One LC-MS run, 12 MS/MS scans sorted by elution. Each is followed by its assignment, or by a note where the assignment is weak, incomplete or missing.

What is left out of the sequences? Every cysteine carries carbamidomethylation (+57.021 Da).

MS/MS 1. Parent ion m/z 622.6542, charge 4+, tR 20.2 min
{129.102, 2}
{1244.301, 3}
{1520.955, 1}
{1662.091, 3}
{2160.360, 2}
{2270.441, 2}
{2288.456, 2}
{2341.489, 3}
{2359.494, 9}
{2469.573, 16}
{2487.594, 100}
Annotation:
129.102: y1-H2O
1244.301: p++
1520.955: y15
1662.091: b16
2160.360: y21
2270.441: b22
2288.456: y22
2341.489: b23
2359.494: y23
2487.594: p
Best hit: KAKSPKKAKAAKPKKAPKSPAKAK (prob. 60%) / AKKAKSPKKAKAAKPKKAPKSPAK (prob. 15%) / KKAKSPKKAKAAKPKKAPKSPAKA (prob. 15%)
More than one peptide fits the precursor and some of the fragments.

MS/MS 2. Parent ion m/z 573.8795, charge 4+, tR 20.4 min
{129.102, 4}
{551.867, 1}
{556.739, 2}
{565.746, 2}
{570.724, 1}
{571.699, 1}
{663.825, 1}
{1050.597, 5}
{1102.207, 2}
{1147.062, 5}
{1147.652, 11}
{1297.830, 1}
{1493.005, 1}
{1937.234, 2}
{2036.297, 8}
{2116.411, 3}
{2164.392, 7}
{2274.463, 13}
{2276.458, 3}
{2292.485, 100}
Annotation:
129.102: b2++
1297.830: y13
1493.005: b14
1937.234: y19
2036.297: y20
2116.411: b20
2164.392: y21
2292.485: p
Best hit: KKVAKSPKKAKVAKPKKAAKSA (prob. 90%)
Modified residues: none; Protein match: Histone H1.2 (H1-2, P16403)

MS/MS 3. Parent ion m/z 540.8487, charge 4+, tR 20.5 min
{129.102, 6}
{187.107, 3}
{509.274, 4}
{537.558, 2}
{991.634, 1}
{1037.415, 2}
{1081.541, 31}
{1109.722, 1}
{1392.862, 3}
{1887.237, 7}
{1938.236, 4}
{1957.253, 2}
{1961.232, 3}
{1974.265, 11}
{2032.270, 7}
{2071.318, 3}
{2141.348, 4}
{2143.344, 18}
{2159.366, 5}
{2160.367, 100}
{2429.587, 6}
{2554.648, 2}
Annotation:
187.107: y2
1109.722: b11
1392.862: y14
1887.237: b18
1957.253: b19-NH3
1961.232: y19
1974.265: b19
2032.270: y20
2071.318: b20
2160.367: p
Best hit: KAKSPKKAKAAKPKKAPKSPA (prob. 90%)
Modified residues: none; Protein match: Histone H1.4 (H1-4, P10412)

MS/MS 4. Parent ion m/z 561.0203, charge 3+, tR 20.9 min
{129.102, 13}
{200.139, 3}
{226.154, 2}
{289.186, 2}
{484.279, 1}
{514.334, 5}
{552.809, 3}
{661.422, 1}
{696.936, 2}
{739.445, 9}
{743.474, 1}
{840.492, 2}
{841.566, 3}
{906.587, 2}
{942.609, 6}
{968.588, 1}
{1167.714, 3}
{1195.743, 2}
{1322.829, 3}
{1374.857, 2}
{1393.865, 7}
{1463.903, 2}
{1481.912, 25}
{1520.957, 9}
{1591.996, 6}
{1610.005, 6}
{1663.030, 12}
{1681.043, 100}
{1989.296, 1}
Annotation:
200.139: b2
289.186: y3
514.334: y5
696.936: b13++
739.445: y7
840.492: y8
841.566: b8
942.609: b9
968.588: y9
1167.714: b11
1195.743: y11
1374.857: b13-H2O
1463.903: y14-H2O
1481.912: y14
1520.957: b14
1591.996: b15
1610.005: y15
1681.043: p
Best hit: AKSAKKVKTPQPKKAA (prob. 99%)
Modified residues: none; Protein match: Histone H1.3 (H1-3, P16402)

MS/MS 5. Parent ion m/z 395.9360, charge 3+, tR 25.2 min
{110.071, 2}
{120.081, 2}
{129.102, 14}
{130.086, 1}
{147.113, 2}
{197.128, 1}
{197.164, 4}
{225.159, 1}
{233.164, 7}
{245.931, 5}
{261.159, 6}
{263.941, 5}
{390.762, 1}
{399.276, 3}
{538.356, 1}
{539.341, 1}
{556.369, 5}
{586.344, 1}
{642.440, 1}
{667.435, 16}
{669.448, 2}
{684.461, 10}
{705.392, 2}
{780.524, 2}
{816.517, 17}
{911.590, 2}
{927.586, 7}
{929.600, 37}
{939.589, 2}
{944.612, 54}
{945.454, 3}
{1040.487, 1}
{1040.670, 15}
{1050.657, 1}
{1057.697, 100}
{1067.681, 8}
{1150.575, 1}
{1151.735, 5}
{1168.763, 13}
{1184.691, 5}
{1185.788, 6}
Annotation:
120.081: imm F
129.102: y1-H2O
130.086: y1-NH3
147.113: y1
225.159: b2-NH3
233.164: internal-LF-CO
261.159: internal-LF
390.762: y6-NH3++
399.276: y6++
538.356: internal-PKRR
667.435: y5-NH3
684.461: y5
780.524: y6-NH3
927.586: y7-NH3
944.612: y7
1040.670: y8-NH3
1057.697: y8
1185.788: p
Best hit: KLFIPKRRK (prob. 85%) / KLFIKPRRK (prob. 10%)
The order of two neighbouring residues is in doubt.
Modified residues: none; Protein match: Estradiol 17-beta-dehydrogenase 11 (HSD17B11, Q8NBQ5)

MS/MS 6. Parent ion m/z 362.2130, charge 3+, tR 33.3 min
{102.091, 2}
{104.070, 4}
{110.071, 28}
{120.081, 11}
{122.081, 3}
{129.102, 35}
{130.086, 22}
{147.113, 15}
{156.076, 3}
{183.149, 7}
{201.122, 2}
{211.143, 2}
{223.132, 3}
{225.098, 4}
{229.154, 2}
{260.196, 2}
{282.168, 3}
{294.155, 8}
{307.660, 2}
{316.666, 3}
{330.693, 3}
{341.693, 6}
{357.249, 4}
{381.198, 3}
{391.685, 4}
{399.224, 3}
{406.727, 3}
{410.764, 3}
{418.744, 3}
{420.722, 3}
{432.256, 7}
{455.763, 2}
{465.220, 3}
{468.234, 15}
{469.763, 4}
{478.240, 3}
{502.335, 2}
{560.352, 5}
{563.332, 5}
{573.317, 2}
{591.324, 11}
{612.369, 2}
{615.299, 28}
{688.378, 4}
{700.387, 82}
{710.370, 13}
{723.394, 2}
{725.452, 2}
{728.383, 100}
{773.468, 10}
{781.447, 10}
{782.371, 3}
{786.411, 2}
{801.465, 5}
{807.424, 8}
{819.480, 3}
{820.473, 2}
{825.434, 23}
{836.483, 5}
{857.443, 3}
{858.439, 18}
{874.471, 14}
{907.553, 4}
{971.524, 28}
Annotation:
110.071: imm H
120.081: imm F
129.102: y1-H2O
130.086: y1-NH3
147.113: y1
183.149: internal-IP-CO
211.143: internal-IP
225.098: b2
260.196: y2
357.249: y3
468.234: b4
469.763: b8++
478.240: internal-SSRF
615.299: b5
700.387: a6
710.370: b6-H2O
728.383: b6
807.424: b7-H2O
825.434: b7
Best hit: HSSRFIPLK (prob. 99%)
Modified residues: none; Protein match: Small ribosomal subunit protein uS19 (RPS15, P62841)

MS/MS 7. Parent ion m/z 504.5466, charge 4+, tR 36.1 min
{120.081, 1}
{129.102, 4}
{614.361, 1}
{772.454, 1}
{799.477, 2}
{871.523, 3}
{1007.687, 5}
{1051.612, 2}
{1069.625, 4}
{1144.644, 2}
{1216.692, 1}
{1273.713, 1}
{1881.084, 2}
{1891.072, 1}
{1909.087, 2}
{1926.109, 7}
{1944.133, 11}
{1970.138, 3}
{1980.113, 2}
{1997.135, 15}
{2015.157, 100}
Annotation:
120.081: imm F
614.361: y6
772.454: b6
799.477: y8
871.523: b7
1051.612: b9-H2O
1069.625: b9
1144.644: y11
1216.692: b10
1273.713: b11
1909.087: b17-NH3
1926.109: b17
2015.157: p
Best hit: RRFVNVVPTFGKKKGPNA (prob. 90%)
Modified residues: none; Protein match: Ubiquitin-like FUBI-ribosomal protein eS30 fusion protein (FAU, P62861)

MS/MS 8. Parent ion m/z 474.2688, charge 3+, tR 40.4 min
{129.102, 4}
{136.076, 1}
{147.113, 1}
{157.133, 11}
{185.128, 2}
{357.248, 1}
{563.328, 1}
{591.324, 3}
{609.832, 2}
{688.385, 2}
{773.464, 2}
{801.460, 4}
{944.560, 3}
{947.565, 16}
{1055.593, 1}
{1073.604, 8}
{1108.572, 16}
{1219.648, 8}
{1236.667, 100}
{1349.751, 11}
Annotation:
129.102: y1-H2O
136.076: imm Y
147.113: y1
157.133: a2
185.128: b2
609.832: y10-H2O++
944.560: y8
1055.593: y9-H2O
1073.604: y9
1219.648: y10-NH3
1236.667: y10
1349.751: y11
Best hit: AIYETVRDRVAK (prob. 90%)
Modified residues: none; Protein match: Mitochondrial dicarboxylate carrier (SLC25A10, Q9UBX3)

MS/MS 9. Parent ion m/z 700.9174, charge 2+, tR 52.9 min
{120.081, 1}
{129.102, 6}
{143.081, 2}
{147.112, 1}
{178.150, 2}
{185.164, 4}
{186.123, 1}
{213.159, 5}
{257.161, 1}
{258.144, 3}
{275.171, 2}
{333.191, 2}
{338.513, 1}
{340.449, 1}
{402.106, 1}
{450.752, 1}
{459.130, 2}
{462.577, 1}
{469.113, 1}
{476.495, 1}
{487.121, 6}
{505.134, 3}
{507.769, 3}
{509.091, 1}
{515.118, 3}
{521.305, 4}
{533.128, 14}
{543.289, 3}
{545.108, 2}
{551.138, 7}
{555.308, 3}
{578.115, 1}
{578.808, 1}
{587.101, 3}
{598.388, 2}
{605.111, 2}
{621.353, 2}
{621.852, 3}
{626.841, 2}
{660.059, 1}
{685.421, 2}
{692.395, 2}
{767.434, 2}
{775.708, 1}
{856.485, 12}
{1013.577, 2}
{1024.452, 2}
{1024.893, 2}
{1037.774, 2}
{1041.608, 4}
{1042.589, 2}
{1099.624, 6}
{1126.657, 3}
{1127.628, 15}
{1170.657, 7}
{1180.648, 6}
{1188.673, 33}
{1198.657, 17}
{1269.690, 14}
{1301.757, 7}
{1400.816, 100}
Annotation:
120.081: imm F
129.102: y1-H2O
147.112: y1
185.164: a2
213.159: b2
257.161: y2-H2O
258.144: y2-NH3
275.171: y2
333.191: internal-FGK
450.752: b9++
521.305: y10++
598.388: y5
685.421: y6
692.395: p-NH3++
856.485: y8
1013.577: b10
1041.608: y10
1126.657: b11
1170.657: y11-H2O
1188.673: y11
1301.757: y12
1400.816: p
Best hit: VLFGKGNSPLLQK (prob. 99%)
Modified residues: none; Protein match: Activating signal cointegrator 1 complex subunit 2 (ASCC2, Q9H1I8)

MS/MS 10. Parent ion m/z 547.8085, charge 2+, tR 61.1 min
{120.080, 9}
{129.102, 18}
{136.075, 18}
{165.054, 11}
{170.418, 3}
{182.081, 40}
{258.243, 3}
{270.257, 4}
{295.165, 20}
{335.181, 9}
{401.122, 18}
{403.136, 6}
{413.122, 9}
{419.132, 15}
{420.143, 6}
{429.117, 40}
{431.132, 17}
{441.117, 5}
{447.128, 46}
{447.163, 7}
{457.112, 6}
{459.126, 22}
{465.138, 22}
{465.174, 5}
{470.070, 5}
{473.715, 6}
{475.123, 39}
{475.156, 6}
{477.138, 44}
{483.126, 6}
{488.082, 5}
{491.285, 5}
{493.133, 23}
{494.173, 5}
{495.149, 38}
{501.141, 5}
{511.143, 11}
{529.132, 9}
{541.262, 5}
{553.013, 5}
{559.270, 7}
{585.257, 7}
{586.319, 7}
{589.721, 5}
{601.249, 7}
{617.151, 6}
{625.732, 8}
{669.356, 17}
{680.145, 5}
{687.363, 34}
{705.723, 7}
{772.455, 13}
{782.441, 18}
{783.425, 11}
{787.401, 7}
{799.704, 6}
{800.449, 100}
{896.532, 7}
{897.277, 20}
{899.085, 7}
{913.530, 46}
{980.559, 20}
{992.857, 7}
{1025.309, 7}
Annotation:
136.075: imm Y
182.081: y1
295.165: y2
335.181: b6-H2O++
491.285: y4-H2O
586.319: b5
669.356: b6-H2O
687.363: b6
772.455: a7
782.441: b7-H2O
783.425: b7-NH3
800.449: b7
913.530: b8
Best hit: KLTDQTLIY (prob. 98%)
Modified residues: none; Protein match: Lysine-specific demethylase 2A (KDM2A, Q9Y2K7)

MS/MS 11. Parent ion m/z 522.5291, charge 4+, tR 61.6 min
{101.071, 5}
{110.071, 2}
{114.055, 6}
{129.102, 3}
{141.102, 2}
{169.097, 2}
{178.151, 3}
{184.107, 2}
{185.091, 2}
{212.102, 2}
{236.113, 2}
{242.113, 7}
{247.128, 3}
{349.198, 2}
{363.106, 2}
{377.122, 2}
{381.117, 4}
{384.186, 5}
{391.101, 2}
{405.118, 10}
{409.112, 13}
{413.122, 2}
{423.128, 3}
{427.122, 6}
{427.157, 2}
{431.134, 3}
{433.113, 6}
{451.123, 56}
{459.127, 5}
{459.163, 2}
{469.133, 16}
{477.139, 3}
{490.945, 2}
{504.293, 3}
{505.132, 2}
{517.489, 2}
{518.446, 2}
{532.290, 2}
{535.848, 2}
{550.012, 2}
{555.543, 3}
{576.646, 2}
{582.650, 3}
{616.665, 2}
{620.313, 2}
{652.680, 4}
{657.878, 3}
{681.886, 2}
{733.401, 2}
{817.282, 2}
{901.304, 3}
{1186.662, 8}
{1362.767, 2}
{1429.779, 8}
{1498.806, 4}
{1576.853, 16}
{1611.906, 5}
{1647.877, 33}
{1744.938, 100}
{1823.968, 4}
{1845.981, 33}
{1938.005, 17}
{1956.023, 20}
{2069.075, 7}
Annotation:
101.071: imm Q
110.071: imm H
114.055: b1
141.102: internal-PA-CO
169.097: internal-PA
242.113: b2
247.128: y2
384.186: y3
620.313: y5
657.878: y11++
733.401: y6
1186.662: y10
1429.779: y12
1576.853: y13
1647.877: y14
1744.938: y15
1845.981: y16
1956.023: y17-H2O
Best hit: [Acetyl]-AQTPAFDKPKVELHVHLD (prob. 99%)
Modified residues: acetylation on the N-terminus; Protein match: Adenosine deaminase (ADA, P00813)

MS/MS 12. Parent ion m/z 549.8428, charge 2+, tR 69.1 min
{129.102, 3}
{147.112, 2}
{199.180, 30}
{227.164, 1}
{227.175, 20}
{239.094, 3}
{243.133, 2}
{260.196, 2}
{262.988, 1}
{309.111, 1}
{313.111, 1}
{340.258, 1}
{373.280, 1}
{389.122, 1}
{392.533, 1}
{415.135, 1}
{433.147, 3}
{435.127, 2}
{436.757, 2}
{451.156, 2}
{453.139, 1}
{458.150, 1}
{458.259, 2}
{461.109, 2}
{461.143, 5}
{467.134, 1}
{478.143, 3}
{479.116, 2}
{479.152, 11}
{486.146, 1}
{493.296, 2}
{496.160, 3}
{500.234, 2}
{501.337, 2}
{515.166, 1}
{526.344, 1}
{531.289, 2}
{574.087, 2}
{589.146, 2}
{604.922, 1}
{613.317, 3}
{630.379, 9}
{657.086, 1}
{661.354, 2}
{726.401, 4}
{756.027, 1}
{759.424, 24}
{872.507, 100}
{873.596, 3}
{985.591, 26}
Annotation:
129.102: y1-H2O
147.112: y1
199.180: a2
227.175: b2
243.133: internal-LE
260.196: y2
340.258: b3
373.280: y3
436.757: y7++
493.296: y8++
500.234: internal-LEEQ
501.337: y4
630.379: y5
726.401: b6
759.424: y6
872.507: y7
985.591: y8
Best hit: ILLEEQLIK (prob. 99%)
Modified residues: none; Protein match: Tyrosine-protein kinase ITK/TSK (ITK, Q08881)

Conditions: The biological source of the sample is Homo sapiens. The sample: strain: Jurkat; material: cells; health: T-cell acute lymphoblastic leukemia; treatment: lysis with sodium deoxycholate; dose: 0.25% (w/v); extract: HLA class I immunoprecipitation (W6/32); fraction: pooled even fractions. The analysis was done without digesting the sample with a protease. Note that the instrument was Orbitrap Fusion Lumos.